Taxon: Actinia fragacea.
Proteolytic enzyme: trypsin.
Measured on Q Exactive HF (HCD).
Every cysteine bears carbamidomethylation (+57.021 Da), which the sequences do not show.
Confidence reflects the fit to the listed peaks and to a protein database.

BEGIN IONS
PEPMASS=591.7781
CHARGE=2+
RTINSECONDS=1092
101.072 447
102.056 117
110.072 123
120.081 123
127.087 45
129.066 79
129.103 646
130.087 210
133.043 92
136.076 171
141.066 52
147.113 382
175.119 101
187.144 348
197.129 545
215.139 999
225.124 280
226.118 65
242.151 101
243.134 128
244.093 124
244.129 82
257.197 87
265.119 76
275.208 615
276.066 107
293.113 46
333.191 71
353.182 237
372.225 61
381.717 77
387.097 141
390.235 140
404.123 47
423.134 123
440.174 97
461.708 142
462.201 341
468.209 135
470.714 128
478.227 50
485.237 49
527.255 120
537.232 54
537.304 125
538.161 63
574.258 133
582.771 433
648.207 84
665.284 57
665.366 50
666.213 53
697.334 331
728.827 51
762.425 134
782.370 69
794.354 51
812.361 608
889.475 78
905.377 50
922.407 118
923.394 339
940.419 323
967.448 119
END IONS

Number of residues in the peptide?
9 amino acid residues.

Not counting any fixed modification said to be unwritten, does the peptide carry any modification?
No, none to report.

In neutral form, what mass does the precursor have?
Result 1181.542 Da; calc: (m/z − 1.00728) × 2.

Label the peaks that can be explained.
imm. Q (101.072) | a1 (102.056) | imm. F (120.081) | y1-H2O (129.103) | y1-NH3 (130.087) | imm. C(cam) (133.043) | y1 (147.113) | a2 (215.139) | b2-H2O (225.124) | LQ internal (242.151) | b2 (243.134) | QD internal (244.093) | DK internal (244.129) | y2-H2O (257.197) | y2 (275.208) | DC internal (276.066) | b3-H2O (353.182) | y3-H2O (372.225) | y3 (390.235) | QDC internal (404.123) | DCF internal (423.134) | y7-H2O++ (461.708) | y7-NH3++ (462.201) | b4-H2O (468.209) | y7++ (470.714) | y8++ (527.255) | y4 (537.304) | DCFD internal (538.161) | p-H2O++ (582.771) | y5 (697.334) | y6-H2O (794.354) | y6 (812.361) | y7-H2O (922.407) | y7-NH3 (923.394) | y7 (940.419)

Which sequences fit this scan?
#1 ELQDCFDKK (0.99)

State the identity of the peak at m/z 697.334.
The m/z 697.334 peak is y5, meaning the last 5 residues (CFDKK), charge 1+.

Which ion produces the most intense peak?
m/z 215.139 is identified as a2, representing the first 2 residues (EL), charge 1+, minus CO.

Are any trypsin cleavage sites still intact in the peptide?
1, on the C-terminal side of K8.

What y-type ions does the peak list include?
y1, y2, y3, y4, y5, y6, y7 and y8.